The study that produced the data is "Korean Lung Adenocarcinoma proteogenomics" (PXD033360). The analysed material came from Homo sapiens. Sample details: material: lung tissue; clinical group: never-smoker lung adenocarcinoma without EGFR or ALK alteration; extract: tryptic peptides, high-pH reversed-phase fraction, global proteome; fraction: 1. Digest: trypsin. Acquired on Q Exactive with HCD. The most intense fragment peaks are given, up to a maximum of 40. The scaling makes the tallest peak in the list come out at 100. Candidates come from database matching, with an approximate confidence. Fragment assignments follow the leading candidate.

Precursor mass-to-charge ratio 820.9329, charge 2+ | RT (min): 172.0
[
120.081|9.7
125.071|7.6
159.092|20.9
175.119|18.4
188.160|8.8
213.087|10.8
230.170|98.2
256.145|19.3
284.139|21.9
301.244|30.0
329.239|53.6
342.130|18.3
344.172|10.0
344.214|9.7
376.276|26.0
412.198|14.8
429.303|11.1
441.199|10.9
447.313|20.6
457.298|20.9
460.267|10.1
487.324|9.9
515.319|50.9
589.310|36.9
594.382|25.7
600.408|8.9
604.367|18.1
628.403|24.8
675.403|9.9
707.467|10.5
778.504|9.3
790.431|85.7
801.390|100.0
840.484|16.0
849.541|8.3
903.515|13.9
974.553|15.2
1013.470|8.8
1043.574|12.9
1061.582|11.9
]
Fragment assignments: immonium W (159.092) | y1+ (175.119) | internal PD (213.087) | intact tag (230.170) | a1+ (301.244) | b1+ (329.239) | internal PDE (342.130) | y2-NH3+ (344.172) | internal PDEV (441.199) | y3+ (460.267) | a2+ (487.324) | b2+ (515.319) | y4+ (589.310) | a3+ (600.408) | b3+ (628.403) | y6+ (801.390) | b5+ (840.484) | y8+ (1013.470)
First choice: [TMT6plex]-VWIPDPDEVWR (confidence 99%)
Modifications: a TMT 6/10/11-plex tag on the N-terminus
Elemental formula: C75[13C]4H114N17[15N]O20
Calculated mass: 1639.8561 Da
Mass error: -3.0 ppm
Intensity explained: 58%
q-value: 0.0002
From protein: Unconventional myosin-Vb (MYO5B, Q9ULV0)
Position in protein: 13-23
Another precursor seems to contribute: [TMT6plex]-GGLFADIASHPWQAAIFAK[TMT6plex] (3+), giving b2+ (344.214) | y1+ (376.276) | y2+ (447.313) | b3+ (457.298) | y3+ (594.382) | b4+ (604.367) | b5+ (675.403) | y4+ (707.467) | y5+ (778.504) | b6+ (790.431) | y6+ (849.541) | b7+ (903.515) | b8+ (974.553) | b9+ (1061.582)